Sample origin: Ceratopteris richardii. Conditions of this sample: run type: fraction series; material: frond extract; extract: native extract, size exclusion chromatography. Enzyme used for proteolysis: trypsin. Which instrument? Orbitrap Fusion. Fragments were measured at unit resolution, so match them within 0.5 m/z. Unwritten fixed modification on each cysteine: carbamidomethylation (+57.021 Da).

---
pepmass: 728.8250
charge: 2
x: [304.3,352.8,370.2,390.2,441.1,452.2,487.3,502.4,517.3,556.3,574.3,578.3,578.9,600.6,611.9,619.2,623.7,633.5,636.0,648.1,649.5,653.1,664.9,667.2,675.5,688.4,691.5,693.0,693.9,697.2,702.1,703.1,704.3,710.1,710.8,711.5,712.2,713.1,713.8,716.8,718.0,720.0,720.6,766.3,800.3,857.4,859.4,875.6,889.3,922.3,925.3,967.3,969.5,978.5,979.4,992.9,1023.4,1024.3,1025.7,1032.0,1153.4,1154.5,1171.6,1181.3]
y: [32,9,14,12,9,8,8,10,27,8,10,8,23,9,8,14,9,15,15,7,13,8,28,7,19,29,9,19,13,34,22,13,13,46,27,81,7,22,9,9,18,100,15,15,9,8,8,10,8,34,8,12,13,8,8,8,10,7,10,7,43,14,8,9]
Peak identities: 720.0 is prec-H2O++, 1153.4 is y11-NH3+ or a13+, 922.3 is y9+, 664.9 is y13++, 517.3 is b6-H2O+, 766.3 is y7+, 619.2 is y6+, 390.2 is y3+, 1023.4 is y10+, 1181.3 is b13+, 925.3 is b10+, 978.5 is b11-H2O+, 1024.3 is y10+ 13C
Plausible peptides:
1. AGGTM[Oxidation]TGVM[Oxidation]SAANEK (0.99)
Monoisotopic mass: 1455.6334 Da | Mass error: +1.4 ppm | Cleavages seen: 8 of 14 | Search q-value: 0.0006 | From protein: 1-deoxy-D-xylulose-5-phosphate reductoisomerase (KP509_01G051700, A0A8T2VJQ1) | Residues: 398-412 | Species: Ceratopteris richardii | Order not fixed by the main ion series: A1-G2, G3-M5, G7-V8, E14-K15